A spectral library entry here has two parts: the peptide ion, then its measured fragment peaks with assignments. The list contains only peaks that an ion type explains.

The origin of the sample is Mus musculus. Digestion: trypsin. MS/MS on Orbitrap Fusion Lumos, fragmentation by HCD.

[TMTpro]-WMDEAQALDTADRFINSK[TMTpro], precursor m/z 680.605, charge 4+
101.071 | 1378 Q immonium
102.055 | 1489 E immonium
104.053 | 410 M immonium
120.081 | 1103 F immonium
172.108 | 789 AQ-CO internal
200.103 | 1452 AQ internal
217.082 | 783 DT internal
245.077 | 2058 DE internal
305.214 | 1356 cleaved tag
451.321 | 5590 y1
491.294 | 2251 b1
534.829 | 1774 y6(2+)
538.354 | 1448 y2
592.341 | 788 y7(2+)
622.333 | 3802 b2
627.861 | 1799 y8(2+)
652.398 | 2044 y3
678.385 | 3237 y9(2+)
678.887 | 3394 y9(2+) isotope
727.389 | 695 y10-NH3(2+)
735.899 | 8262 y10(2+)
737.363 | 5306 b3
783.923 | 935 y11-NH3(2+)
792.439 | 5720 y11(2+)
827.958 | 2967 y12(2+)
866.405 | 10000 b4
937.445 | 4364 b5
977.970 | 894 b14(2+)
1065.500 | 931 b6
1136.535 | 1193 b7
Confidence: 99%